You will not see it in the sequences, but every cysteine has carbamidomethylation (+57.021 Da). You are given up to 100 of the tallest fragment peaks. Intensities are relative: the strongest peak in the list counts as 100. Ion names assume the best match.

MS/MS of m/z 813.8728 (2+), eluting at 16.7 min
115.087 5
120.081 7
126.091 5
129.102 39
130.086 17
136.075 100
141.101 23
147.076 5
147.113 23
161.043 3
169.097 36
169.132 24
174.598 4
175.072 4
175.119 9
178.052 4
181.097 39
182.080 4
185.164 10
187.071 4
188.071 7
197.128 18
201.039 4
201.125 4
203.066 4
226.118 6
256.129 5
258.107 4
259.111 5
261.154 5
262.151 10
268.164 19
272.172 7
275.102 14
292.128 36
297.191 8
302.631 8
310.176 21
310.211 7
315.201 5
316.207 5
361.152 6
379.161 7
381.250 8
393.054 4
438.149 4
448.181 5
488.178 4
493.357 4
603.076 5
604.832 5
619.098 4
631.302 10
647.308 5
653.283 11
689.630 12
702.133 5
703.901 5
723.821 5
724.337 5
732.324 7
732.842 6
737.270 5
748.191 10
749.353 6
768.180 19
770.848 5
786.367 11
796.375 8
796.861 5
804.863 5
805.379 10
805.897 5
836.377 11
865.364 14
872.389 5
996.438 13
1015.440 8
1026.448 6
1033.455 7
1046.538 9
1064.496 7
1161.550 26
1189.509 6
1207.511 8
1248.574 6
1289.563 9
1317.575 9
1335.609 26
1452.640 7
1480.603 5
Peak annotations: 120.081 is imm F, 129.102 is y1-H2O, 130.086 is y1-NH3, 136.075 is imm Y, 147.113 is y1, 256.129 is SPA internal, 275.102 is b2-NH3, 292.128 is b2, 297.191 is PAK internal, 310.176 is y2, 361.152 is b3-H2O, 379.161 is b3, 448.181 is b4-H2O, 631.302 is y5, 723.821 is y13-NH3(2+), 804.863 is parent-H2O(2+), 865.364 is y7, 996.438 is b9, 1064.496 is y9, 1161.550 is y10, 1248.574 is y11, 1317.575 is b12, 1335.609 is y12
Shortlist:
- YQSSPAKPDSSFYK and a sodium ion in place of a proton (+21.982 Da), position not fixed by the fragments	90%
Neutral mass: 1625.731 Da

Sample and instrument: The sample was digested using trypsin. Precursors were fragmented using HCD; instrument: Q Exactive HF.